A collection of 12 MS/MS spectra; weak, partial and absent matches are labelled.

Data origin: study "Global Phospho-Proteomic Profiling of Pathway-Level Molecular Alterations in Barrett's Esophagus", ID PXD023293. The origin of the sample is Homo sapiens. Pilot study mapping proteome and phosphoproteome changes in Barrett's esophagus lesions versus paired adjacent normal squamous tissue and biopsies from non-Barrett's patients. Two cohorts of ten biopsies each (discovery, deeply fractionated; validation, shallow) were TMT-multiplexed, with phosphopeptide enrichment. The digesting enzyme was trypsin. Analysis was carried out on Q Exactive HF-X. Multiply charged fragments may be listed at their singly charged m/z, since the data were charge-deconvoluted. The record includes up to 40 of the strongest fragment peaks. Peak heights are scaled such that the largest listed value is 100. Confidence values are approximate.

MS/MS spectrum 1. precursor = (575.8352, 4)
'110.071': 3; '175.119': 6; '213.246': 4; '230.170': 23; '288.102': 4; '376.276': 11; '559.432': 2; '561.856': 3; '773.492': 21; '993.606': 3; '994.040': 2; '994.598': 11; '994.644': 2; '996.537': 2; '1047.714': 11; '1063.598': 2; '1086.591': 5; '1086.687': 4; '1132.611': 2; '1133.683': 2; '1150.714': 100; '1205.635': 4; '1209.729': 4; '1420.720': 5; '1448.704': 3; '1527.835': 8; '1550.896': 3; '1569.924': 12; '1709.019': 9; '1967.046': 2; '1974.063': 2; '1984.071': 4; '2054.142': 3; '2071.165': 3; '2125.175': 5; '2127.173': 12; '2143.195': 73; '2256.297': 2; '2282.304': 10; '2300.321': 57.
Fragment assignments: cleaved tag (230.17) | y1 (376.28) | a1 (559.43) | b3 (773.49) | y4 (994.64) | b7 (1205.64) | y6 (1209.73) | b9 (1420.72) | y9 (1527.84) | p (2300.32)
Assignment: [TMT6plex]-K[TMT6plex]ADGTC[Carbamidomethyl]NTNFK[TMT6plex]K[TMT6plex] (90%)
Calculated monoisotopic mass: 2299.3130 Da

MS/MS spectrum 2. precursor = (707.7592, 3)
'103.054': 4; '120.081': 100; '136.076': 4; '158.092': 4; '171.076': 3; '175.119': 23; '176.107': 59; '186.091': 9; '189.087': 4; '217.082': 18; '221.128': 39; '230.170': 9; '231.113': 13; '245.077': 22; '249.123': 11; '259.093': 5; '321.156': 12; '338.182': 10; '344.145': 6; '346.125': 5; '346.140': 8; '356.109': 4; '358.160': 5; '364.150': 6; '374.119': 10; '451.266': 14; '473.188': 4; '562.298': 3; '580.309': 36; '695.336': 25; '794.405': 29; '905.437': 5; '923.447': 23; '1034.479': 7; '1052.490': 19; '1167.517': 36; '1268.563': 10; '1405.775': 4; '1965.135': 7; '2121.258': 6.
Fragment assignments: cleaved tag (230.17) | b8 (1405.78) | p (2121.26)
Assignment: [TMT6plex]-TIMK[TMT6plex]ENTELVQK[TMT6plex] (60%)

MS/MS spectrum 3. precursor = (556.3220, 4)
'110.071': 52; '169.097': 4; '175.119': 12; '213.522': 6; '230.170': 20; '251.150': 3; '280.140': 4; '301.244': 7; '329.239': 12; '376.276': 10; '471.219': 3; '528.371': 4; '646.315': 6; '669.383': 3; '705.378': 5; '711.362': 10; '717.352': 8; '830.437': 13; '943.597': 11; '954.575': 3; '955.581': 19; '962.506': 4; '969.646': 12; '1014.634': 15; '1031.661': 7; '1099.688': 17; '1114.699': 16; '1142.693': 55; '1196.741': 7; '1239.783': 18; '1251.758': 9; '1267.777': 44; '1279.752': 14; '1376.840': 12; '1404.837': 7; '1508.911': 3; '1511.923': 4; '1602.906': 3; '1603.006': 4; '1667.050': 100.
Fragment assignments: immonium H (110.07) | y1 (175.12) | cleaved tag (230.17) | y4-NH3 (471.22) | y6 (646.32) | y7 (717.35) | y8 (830.44) | b5 (943.60) | b6 (1014.63) | a7 (1114.70) | b7 (1142.69) | a8 (1251.76) | b8 (1279.75)
Assignment: [TMT6plex]-AGK[TMT6plex]VEAQHILASAPTDR (99%)
Calculated monoisotopic mass: 2221.2585 Da

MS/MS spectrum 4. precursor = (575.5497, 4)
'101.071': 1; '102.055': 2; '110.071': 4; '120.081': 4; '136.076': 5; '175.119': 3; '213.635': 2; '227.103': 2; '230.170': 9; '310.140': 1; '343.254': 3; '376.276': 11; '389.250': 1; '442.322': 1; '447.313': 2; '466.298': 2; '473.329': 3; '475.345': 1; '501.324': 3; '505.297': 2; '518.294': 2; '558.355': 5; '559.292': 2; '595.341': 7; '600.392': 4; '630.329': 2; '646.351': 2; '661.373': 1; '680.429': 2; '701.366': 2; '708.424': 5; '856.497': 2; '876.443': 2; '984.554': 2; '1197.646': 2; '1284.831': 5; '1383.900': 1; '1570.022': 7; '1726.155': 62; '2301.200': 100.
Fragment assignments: immonium Q (101.07) | immonium E (102.06) | immonium H (110.07) | immonium F (120.08) | y1 (175.12) | cleaved tag (230.17) | y3 (389.25) | b2 (466.30) | y4 (518.29) | b3 (595.34) | y5 (646.35) | a4 (680.43) | b4 (708.42) | y7 (876.44) | b8 (1197.65)
Assignment: [TMT6plex]-VHEIFQVDPETEQEITR (90%)
Calculated monoisotopic mass: 2298.1695 Da

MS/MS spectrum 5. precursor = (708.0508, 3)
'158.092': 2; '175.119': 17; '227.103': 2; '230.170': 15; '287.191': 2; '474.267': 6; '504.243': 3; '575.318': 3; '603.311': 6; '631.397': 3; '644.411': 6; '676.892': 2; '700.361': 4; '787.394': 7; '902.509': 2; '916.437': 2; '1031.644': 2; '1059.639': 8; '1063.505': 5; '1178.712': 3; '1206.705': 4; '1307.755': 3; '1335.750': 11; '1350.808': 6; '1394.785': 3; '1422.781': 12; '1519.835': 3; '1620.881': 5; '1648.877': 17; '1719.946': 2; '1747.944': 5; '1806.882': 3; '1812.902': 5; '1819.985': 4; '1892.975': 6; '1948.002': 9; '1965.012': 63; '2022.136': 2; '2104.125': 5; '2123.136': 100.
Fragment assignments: y1-NH3 (158.09) | y1 (175.12) | cleaved tag (230.17) | b1 (287.19) | y4 (474.27) | b3 (504.24) | a4 (575.32) | b4 (603.31) | y6 (700.36) | y7 (787.39) | y8 (916.44) | a6 (1031.64) | b6 (1059.64) | y9 (1063.51) | a7 (1178.71) | b7 (1206.71) | a8 (1307.76) | b8 (1335.75) | a9 (1394.79) | b9 (1422.78) | b10 (1519.84) | a11 (1620.88) | b11 (1648.88) | a12 (1719.95) | b12 (1747.94)
Assignment: [TMT6plex]-GC[Carbamidomethyl]GVVK[TMT6plex]FESPEVAER (99%)
Calculated monoisotopic mass: 2121.1294 Da

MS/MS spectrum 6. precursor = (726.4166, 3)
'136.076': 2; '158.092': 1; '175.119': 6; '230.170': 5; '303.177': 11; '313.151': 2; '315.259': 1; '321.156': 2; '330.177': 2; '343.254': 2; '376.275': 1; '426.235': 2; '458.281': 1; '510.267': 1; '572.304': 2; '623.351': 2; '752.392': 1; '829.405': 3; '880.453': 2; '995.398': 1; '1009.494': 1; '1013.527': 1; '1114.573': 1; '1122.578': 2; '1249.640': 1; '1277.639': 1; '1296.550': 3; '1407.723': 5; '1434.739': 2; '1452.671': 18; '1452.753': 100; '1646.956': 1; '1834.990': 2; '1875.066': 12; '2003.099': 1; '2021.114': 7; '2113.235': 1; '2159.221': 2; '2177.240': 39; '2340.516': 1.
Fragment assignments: y1-NH3 (158.09) | y1 (175.12) | cleaved tag (230.17) | y2 (303.18) | a1 (315.26) | b1 (343.25) | b11 (1646.96) | y14 (1834.99) | b13 (1875.07) | p (2177.24)
Assignment: [TMT6plex]-ITQVSMASLK[TMT6plex]ELDQR (90%)
Calculated monoisotopic mass: 2176.2291 Da

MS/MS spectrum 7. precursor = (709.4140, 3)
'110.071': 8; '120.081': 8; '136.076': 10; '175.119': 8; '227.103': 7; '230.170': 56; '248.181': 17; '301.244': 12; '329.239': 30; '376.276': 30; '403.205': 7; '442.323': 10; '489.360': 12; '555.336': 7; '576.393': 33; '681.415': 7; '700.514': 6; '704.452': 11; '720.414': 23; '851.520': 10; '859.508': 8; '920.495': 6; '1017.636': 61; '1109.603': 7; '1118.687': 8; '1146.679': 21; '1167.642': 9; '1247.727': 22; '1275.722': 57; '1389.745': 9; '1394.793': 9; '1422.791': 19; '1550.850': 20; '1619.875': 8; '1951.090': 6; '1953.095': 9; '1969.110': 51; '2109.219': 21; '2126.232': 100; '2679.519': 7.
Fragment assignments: immonium F (120.08) | cleaved tag (230.17) | y1 (376.28) | y2 (489.36) | y3 (576.39) | b2 (700.51) | y4 (704.45) | y5 (851.52) | b5 (1017.64) | y7 (1109.60) | a6 (1118.69) | b6 (1146.68) | a7 (1247.73) | b7 (1275.72) | a8 (1394.79) | b8 (1422.79) | b9 (1550.85) | b10-H2O (1619.88) | p (2126.23)
Assignment: [TMT6plex]-LK[TMT6plex]TTDEEFQSLK[TMT6plex] (99%)
Calculated monoisotopic mass: 2125.2239 Da

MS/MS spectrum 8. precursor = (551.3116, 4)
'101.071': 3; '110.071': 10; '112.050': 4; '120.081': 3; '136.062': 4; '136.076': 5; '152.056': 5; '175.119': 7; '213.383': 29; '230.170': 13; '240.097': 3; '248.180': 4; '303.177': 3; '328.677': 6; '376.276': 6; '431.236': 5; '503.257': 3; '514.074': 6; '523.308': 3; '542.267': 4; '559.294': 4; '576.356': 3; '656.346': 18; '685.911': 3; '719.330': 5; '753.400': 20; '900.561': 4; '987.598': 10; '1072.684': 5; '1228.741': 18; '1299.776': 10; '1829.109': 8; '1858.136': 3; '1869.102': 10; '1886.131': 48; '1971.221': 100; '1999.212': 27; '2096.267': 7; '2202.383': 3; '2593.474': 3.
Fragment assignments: immonium Q (101.07) | y1 (175.12) | cleaved tag (230.17) | y2 (303.18) | y4 (503.26) | b9(2+) (685.91) | y6 (719.33) | b4 (900.56) | b5 (987.60) | b7 (1228.74) | b8 (1299.78)
Assignment: [TMT6plex]-K[TMT6plex]QNASLQAAITDAEQR (90%)
Calculated monoisotopic mass: 2201.2170 Da

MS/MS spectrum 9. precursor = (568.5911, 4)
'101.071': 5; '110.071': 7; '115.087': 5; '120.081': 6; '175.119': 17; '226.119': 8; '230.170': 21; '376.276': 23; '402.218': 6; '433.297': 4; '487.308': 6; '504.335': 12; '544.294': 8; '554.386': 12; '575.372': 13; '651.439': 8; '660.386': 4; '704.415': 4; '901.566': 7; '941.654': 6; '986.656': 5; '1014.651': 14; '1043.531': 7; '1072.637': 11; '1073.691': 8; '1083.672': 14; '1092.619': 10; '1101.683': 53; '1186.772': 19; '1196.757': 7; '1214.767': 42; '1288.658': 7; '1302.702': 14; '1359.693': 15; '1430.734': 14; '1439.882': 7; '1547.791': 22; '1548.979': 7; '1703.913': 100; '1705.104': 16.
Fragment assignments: immonium Q (101.07) | cleaved tag (230.17) | y1 (376.28) | y2-NH3 (487.31) | y2 (504.34) | y3 (575.37) | y4 (704.42) | b3 (901.57) | a4 (986.66) | b4 (1014.65) | a5 (1073.69) | b5-H2O (1083.67) | b5 (1101.68) | a6 (1186.77) | b6-H2O (1196.76) | b6 (1214.77) | b8 (1439.88)
Assignment: [TMT6plex]-WK[TMT6plex]QLSLPQQEAQK[TMT6plex] (99%)
Calculated monoisotopic mass: 2270.3355 Da

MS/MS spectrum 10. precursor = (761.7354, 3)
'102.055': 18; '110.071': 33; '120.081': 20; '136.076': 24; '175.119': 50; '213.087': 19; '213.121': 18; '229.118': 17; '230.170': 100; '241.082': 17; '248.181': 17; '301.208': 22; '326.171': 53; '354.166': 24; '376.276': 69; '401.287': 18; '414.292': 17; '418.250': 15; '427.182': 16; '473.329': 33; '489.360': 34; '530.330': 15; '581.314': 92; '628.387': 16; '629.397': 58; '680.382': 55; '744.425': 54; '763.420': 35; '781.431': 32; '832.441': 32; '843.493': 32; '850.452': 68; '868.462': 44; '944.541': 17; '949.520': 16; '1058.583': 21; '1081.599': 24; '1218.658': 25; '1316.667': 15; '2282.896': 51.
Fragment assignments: immonium E (102.06) | immonium Y (136.08) | y1 (175.12) | internal-VE (229.12) | cleaved tag (230.17) | y3 (401.29) | b2 (418.25) | y4 (530.33) | b3 (581.31) | y5 (629.40) | b4 (680.38) | y6 (744.43) | b5-H2O (763.42) | b5 (781.43) | y7 (843.49) | b6-H2O (850.45) | b6 (868.46) | y8 (944.54) | b7-H2O (949.52) | y9 (1058.58) | y11 (1316.67)
Assignment: [TMT6plex]-TSYVTSVEENTVDVEILR (99%)
Calculated monoisotopic mass: 2282.1845 Da

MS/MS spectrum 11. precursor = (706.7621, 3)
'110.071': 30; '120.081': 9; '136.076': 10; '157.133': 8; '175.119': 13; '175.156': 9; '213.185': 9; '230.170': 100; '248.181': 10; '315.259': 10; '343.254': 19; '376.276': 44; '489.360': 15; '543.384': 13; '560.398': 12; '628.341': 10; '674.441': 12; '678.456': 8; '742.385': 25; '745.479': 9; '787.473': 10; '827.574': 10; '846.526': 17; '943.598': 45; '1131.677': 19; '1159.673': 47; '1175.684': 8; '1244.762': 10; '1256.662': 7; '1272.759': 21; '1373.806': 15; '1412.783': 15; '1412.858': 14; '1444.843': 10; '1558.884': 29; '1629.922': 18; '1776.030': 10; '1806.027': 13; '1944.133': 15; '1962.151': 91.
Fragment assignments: cleaved tag (230.17) | a1 (315.26) | b1 (343.25) | y1 (376.28) | y2 (489.36) | y3 (560.40) | y4 (674.44) | y5 (745.48) | y6 (846.53) | b5 (943.60) | a7 (1131.68) | b7 (1159.67) | y9 (1175.68) | a8 (1244.76) | b8 (1272.76) | b9 (1373.81) | b10 (1444.84) | b11 (1558.88) | b12 (1629.92) | y13 (1776.03)
Assignment: [TMT6plex]-LAGK[TMT6plex]DSEITANALK[TMT6plex] (99%)
Calculated monoisotopic mass: 2117.2665 Da

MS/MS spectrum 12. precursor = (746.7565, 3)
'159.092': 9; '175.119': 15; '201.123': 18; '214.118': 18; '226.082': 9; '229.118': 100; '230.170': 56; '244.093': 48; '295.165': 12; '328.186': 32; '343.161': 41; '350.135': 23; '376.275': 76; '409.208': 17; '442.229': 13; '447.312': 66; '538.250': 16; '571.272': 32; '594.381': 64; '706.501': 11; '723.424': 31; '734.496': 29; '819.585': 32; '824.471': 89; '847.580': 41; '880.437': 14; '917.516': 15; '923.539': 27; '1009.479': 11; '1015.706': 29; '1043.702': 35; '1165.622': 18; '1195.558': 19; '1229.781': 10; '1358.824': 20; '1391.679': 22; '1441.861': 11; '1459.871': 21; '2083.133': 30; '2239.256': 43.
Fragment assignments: immonium W (159.09) | y1 (175.12) | cleaved tag (230.17) | a2 (706.50) | b2 (734.50) | a3 (819.59) | b3 (847.58) | y7 (880.44) | y8 (1009.48) | a5 (1015.71) | b5 (1043.70) | y9 (1195.56) | b6 (1229.78) | b7 (1358.82) | y11 (1391.68) | b8-H2O (1441.86) | b8 (1459.87)
Assignment: [TMT6plex]-FK[TMT6plex]LPVWETIVC[Carbamidomethyl]TMR (99%)
Calculated monoisotopic mass: 2237.2470 Da